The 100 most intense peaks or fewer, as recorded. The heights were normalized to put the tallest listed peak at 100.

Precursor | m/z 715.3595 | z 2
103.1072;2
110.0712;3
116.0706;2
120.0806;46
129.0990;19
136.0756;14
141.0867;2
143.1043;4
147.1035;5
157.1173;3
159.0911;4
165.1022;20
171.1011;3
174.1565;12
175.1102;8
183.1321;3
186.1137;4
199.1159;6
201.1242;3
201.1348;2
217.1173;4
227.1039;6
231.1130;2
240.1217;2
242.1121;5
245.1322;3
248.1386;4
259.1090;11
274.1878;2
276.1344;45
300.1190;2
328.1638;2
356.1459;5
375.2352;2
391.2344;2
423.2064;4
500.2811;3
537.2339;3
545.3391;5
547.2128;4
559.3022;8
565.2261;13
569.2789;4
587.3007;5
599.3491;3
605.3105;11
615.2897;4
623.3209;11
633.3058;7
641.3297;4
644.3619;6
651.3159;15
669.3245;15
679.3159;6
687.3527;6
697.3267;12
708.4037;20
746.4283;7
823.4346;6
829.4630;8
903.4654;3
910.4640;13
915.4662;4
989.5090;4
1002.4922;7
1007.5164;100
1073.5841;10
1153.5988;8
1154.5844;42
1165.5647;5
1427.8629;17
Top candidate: FQFPSDYGISLR, 99%
Modified residues: none
Chemical formula: C67H96N16O19
Calculated monoisotopic mass: 1428.7038 Da
Precursor mass error: +0.5 ppm
Share of listed intensity explained: 50%
Bond coverage: 7 of 11
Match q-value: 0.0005
Measured neutral mass: 1428.704 Da
Residues whose order the peaks leave open: F1-Q2, G8-I9, S10-R12
Peak identities:
120.0806 immonium F
136.0756 immonium Y
201.1242 internal-IS
248.1386 a2+
259.1090 b2-NH3+
276.1344 b2+
300.1190 internal-PSD
375.2352 y3+
423.2064 b3+
545.3391 y5+
569.2789 y10-NH3++
633.3058 y11-NH3++
708.4037 y6+
823.4346 y7+
910.4640 y8+
989.5090 y9-H2O+
1007.5164 y9+
1154.5844 y10+

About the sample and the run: Proteins were digested with trypsin.